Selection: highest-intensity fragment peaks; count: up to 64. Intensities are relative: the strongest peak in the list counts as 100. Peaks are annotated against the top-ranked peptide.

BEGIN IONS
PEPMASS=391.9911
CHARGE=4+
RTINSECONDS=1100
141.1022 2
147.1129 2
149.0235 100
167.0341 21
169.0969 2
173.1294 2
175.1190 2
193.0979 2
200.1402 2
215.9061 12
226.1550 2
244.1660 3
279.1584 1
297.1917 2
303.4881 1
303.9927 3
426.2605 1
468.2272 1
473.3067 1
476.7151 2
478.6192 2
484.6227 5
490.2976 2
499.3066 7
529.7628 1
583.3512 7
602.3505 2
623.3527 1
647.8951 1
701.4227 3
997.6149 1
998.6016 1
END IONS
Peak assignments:
- y1, 147.1129
- y2, 244.1660
- y4, 473.3067
- y5, 602.3505
- y6, 701.4227
- y9, 997.6149
- y9²⁺, 499.3066
- y11²⁺, 583.3512
- y14³⁺, 484.6227
- y2-H2O, 226.1550
- y9-H2O²⁺, 490.2976
- a2, 173.1294
Peptide: LSAKPAPAKVETKPK
ID confidence: firm, 99%
Not ruled out: -
Modifications: none
Formula: C71H125N19O20
Calculated mass: 1563.9348 Da
Share of listed intensity explained: 19%
Cleavages seen: 8 of 14
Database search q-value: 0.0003
Neutral mass: 1563.935 Da
Order not fixed by the main ion series: S2-K4, P5-A6, P7-K9, T12-K13

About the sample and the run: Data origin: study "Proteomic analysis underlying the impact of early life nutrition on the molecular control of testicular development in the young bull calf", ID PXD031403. In terms of species, the sample is from Bos taurus. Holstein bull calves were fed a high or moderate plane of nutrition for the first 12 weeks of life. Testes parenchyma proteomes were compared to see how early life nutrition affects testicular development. Recorded for this sample: material: testes parenchyma. Proteolysis: trypsin. Spectra were acquired by HCD fragmentation; the instrument was Q Exactive.